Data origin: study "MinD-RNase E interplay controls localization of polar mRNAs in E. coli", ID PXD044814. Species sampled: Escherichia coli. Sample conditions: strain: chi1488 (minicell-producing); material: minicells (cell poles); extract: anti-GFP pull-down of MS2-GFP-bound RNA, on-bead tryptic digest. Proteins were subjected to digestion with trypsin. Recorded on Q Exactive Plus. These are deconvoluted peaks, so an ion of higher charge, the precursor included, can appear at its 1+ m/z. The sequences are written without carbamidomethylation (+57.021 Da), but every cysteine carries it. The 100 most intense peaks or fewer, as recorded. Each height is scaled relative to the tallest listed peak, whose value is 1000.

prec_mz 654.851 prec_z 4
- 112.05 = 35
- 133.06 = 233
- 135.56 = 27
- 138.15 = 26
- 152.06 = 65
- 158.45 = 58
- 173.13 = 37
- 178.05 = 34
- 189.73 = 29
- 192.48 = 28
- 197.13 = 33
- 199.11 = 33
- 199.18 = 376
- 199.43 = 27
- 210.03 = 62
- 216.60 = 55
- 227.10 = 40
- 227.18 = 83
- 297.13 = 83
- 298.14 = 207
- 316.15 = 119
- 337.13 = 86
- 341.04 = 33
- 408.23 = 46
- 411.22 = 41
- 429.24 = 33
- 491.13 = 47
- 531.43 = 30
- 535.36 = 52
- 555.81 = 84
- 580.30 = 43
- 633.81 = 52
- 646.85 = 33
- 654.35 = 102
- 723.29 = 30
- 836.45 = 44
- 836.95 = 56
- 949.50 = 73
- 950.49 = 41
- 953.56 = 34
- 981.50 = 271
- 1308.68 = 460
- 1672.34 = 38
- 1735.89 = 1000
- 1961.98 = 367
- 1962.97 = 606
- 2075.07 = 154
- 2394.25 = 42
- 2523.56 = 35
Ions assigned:
| m/z | ion |
|---|---|
| 199.11 | internal-PE-CO |
| 199.18 | a2 |
| 227.10 | internal-PE |
| 227.18 | b2 |
| 298.14 | internal-PEA |
| 316.15 | internal-IDS |
| 411.22 | b4-H2O |
| 429.24 | b4 |
| 949.50 | y19-CH4SO^2+ |
| 981.50 | y19^2+ |
| 1735.89 | y17 |
| 1961.98 | y19 |
| 1962.97 | y19 isotope |
| 2075.07 | y20 |
Assignment: LIDSIIPEPLGGAHRNPEAM(ox)AASLK - 60%
Measured neutral mass: 2615.375 Da